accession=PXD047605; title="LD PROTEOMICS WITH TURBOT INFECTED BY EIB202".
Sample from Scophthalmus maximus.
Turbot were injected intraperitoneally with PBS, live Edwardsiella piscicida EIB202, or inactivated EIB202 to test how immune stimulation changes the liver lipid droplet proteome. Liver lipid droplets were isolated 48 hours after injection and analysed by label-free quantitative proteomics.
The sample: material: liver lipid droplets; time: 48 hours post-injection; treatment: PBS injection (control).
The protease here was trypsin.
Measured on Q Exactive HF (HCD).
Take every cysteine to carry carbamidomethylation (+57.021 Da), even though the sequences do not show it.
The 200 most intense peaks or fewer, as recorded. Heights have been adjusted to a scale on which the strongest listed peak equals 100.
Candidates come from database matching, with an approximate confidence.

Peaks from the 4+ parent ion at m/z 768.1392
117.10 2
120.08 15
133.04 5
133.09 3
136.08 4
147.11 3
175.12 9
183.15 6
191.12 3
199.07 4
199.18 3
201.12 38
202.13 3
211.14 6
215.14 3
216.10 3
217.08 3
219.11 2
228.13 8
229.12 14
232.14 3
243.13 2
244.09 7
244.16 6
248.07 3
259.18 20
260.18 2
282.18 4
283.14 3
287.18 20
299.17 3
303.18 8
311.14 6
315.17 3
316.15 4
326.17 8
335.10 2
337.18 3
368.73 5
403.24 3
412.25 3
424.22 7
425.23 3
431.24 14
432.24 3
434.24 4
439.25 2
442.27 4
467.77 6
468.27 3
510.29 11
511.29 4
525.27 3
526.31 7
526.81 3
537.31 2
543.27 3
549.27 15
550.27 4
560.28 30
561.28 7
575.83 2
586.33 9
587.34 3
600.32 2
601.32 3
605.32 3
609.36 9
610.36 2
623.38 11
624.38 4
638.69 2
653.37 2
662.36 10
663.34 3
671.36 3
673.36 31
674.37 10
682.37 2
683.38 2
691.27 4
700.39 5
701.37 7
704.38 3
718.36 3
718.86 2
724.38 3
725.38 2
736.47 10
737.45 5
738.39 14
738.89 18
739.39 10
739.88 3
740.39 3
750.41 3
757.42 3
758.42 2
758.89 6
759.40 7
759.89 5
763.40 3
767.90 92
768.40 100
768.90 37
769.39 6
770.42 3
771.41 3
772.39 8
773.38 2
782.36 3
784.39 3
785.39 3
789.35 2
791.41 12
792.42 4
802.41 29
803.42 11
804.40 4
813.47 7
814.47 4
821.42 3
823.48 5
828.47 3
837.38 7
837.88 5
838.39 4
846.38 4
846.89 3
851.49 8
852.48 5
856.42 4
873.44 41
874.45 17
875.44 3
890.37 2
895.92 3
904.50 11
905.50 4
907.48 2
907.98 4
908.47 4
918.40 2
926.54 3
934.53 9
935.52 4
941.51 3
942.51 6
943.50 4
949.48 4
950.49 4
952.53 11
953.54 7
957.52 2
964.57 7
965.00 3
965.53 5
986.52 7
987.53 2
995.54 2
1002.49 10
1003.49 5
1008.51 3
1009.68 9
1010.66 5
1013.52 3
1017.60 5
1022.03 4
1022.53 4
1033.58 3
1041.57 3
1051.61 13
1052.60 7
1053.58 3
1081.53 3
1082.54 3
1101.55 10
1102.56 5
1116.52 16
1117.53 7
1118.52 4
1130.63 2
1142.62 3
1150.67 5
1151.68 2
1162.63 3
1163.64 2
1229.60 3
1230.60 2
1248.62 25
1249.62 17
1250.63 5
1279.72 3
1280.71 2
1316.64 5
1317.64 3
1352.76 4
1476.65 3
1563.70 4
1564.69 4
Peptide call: DLPIAVELLSEVVQSCSLNEAEIEQQR - 0.99
PTMs: only the fixed ones; Chemical formula: C130H217N35O48S; Precursor mass error: -1.9 ppm; Share of listed intensity explained: 38%; Bonds covered: 25 of 26; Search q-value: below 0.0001; Observed mass: 3068.528 Da; Order not shown by the fragments: E11-V12
Peak assignments: 175.12 [y1 +R], 303.18 [y2 +Q], 431.24 [y3 +Q], 560.28 [y4 +E], 673.36 [y5 +I], 337.18 [y5^2], 802.41 [y6 +E], 873.44 [y7 +A], 1002.49 [y8 +E], 1116.52 [y9 +N], 1229.60 [y10 +L], 1316.64 [y11 +S], 1476.65 [y12 +C], 1563.70 [y13 +S], 782.36 [y13^2], 846.38 [y14^2 +Q], 895.92 [y15^2 +V], 739.39 [y26^4], 229.12 [b2 +DL], 326.17 [b3 +P], 439.25 [b4 +I], 510.29 [b5 +A], 609.36 [b6 +V], 738.39 [b7 +E], 851.49 [b8 +L], 964.57 [b9 +L], 1051.61 [b10 +S], 1279.72 [b12 +EV], 784.39 [y6-H2O], 856.42 [y7-NH3], 837.38 [y14-H2O^2], 1033.58 [b10-H2O], 1162.63 [b11-H2O], 201.12 [a2], 183.15 [LP-CO internal], 199.07 [SE-H2O internal], 211.14 [LP internal], 215.14 [EL-CO internal], 216.10 [QS internal], 217.08 [SE internal], 243.13 [EL internal], 244.09 [NE internal], 248.07 [SC internal], 282.18 [PIA internal], 315.17 [VQS internal], 316.15 [SEV internal], 335.10 [SCS internal], 623.38 [PIAVEL internal], 133.04 [Imm-C(cam)], 202.13 [a2 M+1], 432.24 [y3 M+1], 511.29 [b5 M+1], 561.28 [y4 M+1], 610.36 [b6 M+1], 624.38 [PIAVEL internal M+1], 674.37 [y5 M+1], 785.39 [y6-H2O M+1], 803.42 [y6 M+1], 837.88 [y14-H2O^2 M+1], 838.39 [y14-H2O^2 M+2], 846.89 [y14^2 M+1], 874.45 [y7 M+1], 1003.49 [y8 M+1], 1117.53 [y9 M+1], 1163.64 [b11-H2O M+1], 1230.60 [y10 M+1], 1317.64 [y11 M+1], 1564.69 [y13 M+1]
Probable co-eluting peptide: INALTAASEAACLILSVDETIK, 3+, precursor 768.41. Ions: 147.11 [y1], 228.13 [b2], 299.17 [b3], 605.32 [y5], 791.41 [y7], 904.50 [y8]